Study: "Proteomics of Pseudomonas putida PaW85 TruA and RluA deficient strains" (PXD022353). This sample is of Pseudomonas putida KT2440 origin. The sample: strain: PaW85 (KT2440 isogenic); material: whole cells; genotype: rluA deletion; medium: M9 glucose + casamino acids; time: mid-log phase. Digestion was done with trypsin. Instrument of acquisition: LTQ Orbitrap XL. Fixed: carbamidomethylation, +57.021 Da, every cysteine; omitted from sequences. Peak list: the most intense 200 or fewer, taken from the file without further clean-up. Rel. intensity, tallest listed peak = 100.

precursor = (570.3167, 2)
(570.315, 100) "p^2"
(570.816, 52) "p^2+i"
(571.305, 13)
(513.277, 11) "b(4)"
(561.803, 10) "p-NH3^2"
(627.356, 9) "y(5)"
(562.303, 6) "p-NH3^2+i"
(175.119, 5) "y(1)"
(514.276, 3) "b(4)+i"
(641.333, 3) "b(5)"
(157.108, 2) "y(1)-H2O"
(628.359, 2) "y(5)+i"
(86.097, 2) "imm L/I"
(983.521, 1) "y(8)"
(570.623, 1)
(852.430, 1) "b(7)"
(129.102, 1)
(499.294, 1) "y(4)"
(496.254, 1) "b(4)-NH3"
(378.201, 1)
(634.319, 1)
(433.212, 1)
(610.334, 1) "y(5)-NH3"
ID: RQLDQPNIR (near certain)
Molecular formula: C47H82N18O15
Calculated monoisotopic mass: 1138.6207 Da
Precursor mass error: -1.6 ppm
Share of listed intensity explained: 93%
Taxon: Pseudomonas putida
Neutral mass: 1138.619 Da
Order not shown by the fragments: Q2-D4, P6-N7